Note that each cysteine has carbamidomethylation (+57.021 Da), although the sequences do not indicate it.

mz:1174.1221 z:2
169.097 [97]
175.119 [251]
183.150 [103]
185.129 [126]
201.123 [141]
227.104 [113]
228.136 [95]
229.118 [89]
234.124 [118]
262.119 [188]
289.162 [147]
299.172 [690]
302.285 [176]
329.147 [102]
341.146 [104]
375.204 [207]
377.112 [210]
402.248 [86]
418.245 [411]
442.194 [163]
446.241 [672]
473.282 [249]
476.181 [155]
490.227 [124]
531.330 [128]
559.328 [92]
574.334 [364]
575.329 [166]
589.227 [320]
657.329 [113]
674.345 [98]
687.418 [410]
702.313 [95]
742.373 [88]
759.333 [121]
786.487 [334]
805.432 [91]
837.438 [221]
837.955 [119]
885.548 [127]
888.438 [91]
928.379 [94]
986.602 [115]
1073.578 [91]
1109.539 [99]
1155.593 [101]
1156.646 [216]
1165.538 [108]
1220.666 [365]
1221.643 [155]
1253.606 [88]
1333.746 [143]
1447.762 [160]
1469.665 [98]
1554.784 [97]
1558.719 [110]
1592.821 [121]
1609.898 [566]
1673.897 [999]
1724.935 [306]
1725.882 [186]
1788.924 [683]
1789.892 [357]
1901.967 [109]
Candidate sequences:
1. ALNFIDPENLSM(ox)TVVLTALNR (0.99)
PTMs: oxidation on M12
Share of listed intensity explained: 65%
Protein: Amine oxidase (PDS, D8LPN3)
Location: 277-297
Ions assigned: 175.119 y1, 289.162 y2, 402.248 y3, 473.282 y4, 574.334 y5, 687.418 y6, 786.487 y7, 885.548 y8, 986.602 y9, 1220.666 y11, 1333.746 y12, 1673.897 y15, 837.438 y15^2+, 1788.924 y16, 185.129 b2, 299.172 b3, 446.241 b4, 559.328 b5, 674.345 b6, 1609.898 y15-CH4SO, 657.329 b6-NH3, 418.245 a4, 531.330 a5, 201.123 internal LS, 227.104 internal PE, 228.136 internal LN, 229.118 internal ID, 234.124 internal NF-CO, 262.119 internal NF, 341.146 internal PEN, 375.204 internal LNF, 490.227 internal NFID

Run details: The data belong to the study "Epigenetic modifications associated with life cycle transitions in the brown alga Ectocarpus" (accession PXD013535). Sample species: Ectocarpus siliculosus. Sample details: strain: Ec32; material: histones from isolated nuclei; extract: acid-extracted histones, SDS-PAGE gel band, protease digest. Proteins were subjected to digestion with trypsin. Fragmentation by HCD; spectra measured on Q Exactive HF-X.